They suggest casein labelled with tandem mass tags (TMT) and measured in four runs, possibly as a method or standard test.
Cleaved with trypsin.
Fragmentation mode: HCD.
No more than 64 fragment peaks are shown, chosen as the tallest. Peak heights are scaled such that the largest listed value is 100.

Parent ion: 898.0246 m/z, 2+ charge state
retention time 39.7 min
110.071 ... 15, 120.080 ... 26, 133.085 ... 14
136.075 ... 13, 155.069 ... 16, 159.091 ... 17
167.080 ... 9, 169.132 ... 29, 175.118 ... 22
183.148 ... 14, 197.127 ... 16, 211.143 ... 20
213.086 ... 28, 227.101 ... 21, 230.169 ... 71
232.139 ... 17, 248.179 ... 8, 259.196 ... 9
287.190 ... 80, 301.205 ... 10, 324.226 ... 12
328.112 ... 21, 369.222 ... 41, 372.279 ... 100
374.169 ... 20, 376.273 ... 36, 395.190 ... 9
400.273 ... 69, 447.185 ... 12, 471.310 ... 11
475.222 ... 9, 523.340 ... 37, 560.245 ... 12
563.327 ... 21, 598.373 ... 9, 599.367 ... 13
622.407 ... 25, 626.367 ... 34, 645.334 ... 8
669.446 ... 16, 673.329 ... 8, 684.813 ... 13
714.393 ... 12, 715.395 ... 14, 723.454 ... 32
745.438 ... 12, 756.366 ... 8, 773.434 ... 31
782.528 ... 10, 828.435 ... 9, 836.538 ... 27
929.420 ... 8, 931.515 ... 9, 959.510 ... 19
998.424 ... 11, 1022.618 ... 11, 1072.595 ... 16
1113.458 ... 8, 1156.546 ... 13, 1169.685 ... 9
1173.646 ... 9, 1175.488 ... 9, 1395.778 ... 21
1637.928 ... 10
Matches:
1. [+229.1629]-GIPEFWLTVFK[+229.1629] 99%
Mods: a TMT 6/10/11-plex tag on the N-terminus and a TMT 6/10/11-plex tag on K11
Theoretical neutral mass: 1794.0486 Da
Precursor mass error: -7.8 ppm
Intensity explained: 62%
Precursor neutral mass: 1794.035 Da
Assignments:
y1 376.273
y2 523.340
y3 622.407
y4 723.454
y5 836.538
y6 1022.618
y7 1169.685
y9 1395.778
b1 287.190
b2 400.273
b4 626.367
b5 773.434
b6 959.510
b7 1072.595
b8 1173.646
a1 259.196
a2 372.279
a4 598.373
a5 745.438
a6 931.515
internal IP-CO 183.148
internal IP 211.143
internal PE 227.101
internal PEF 374.169
internal PEFW 560.245
internal PEFWL 673.329
immonium F 120.080
immonium W 159.091
whole tag 230.169